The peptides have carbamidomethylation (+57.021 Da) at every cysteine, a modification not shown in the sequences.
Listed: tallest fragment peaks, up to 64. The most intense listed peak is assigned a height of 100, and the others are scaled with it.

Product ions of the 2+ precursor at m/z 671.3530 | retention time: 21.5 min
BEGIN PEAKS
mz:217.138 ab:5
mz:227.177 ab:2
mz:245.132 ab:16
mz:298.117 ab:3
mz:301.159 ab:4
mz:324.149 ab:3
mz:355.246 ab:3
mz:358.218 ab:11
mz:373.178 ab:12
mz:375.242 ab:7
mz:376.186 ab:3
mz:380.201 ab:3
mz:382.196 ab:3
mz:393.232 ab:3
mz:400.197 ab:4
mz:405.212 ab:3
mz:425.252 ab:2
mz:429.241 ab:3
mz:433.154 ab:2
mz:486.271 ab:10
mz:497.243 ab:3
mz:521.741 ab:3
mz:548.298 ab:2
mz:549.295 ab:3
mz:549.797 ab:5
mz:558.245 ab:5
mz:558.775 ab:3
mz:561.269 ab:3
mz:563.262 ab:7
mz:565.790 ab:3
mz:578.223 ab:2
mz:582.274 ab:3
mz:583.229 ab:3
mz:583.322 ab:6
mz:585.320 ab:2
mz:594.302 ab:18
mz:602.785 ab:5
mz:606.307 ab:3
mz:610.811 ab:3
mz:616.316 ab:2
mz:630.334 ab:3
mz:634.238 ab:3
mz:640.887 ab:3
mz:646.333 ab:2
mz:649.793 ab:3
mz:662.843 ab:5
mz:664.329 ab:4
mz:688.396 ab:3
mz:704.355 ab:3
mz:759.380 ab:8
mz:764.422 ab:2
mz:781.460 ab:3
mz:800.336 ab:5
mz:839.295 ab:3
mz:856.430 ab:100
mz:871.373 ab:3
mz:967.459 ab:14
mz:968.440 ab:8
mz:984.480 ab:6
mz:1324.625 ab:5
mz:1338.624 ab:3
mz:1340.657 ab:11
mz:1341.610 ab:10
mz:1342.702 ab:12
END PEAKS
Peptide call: IMIQPPVYHPF
Probability correct: 0.99
Modifications: none
Chemical formula: C66H96N14O14S
Mass error: -2.7 ppm
Matched intensity: 53%
Cleavages seen: 6 of 10
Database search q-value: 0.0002
Protein match: cysteine-S-conjugate beta-lyase (Amuc_2102, B2UPN3)
Measured neutral mass: 1340.691 Da
Specificity: one end was not made by the enzyme
Residues whose order the peaks leave open: I1-M2, P6-V7, H9-F11
Annotation:
a2+: 217.138
b2+: 245.132
b3+: 358.218
y6++: 380.201
y3+: 400.197
b4+: 486.271
y9++: 549.295
y4+: 563.262
b5+: 583.322
int. PPVYH: 594.302
y10-NH3++: 606.307
precursor-NH3++: 662.843
y6+: 759.380
y7+: 856.430
y8-NH3+: 967.459
y8+: 984.480

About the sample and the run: Sample species: Akkermansia muciniphila ATCC BAA-835. Protein digestion was performed with trypsin. MS used: timsTOF Pro.